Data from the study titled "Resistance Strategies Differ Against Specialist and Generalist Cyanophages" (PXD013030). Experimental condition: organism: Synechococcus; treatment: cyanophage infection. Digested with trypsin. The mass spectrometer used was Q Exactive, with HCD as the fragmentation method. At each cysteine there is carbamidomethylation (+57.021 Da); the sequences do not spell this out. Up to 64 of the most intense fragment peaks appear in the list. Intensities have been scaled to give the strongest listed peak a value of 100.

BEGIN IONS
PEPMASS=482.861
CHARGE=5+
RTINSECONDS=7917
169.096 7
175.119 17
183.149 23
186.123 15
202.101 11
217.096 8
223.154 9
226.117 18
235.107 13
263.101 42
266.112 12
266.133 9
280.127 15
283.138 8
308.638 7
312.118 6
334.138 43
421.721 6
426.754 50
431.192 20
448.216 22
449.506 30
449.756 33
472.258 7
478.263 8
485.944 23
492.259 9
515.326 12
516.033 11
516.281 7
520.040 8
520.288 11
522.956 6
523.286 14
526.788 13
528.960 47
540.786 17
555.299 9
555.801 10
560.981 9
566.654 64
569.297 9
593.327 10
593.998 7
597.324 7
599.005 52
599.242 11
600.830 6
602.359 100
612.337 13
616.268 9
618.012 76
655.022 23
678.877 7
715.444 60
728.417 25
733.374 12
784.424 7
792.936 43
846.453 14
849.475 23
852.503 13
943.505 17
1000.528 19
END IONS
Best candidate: FDAPQGPIEVRPNHHISQIVR - 99%
Mods: none
Calculated mass: 2409.2666 Da
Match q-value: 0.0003
Order not fixed by the main ion series: F1-D2, P12-H14, Q18-V20
Identified fragments: internal-AP 169.096; y1 175.119; internal-PQ 226.117; a2 235.107; b2 263.101; internal-PQG 283.138; b3 334.138; y7^2+ 426.754; b4 431.192; y12^3+ 485.944; y4 515.326; y13^3+ 528.960; y14^3+ 566.654; y15^3+ 599.005; b6-NH3 599.242; y10^2+ 600.830; y5 602.359; b6 616.268; y16^3+ 618.012; y11^2+ 678.877; y6 715.444; y12^2+ 728.417; y13-NH3^2+ 784.424; y13^2+ 792.936; y14^2+ 849.475; y7 852.503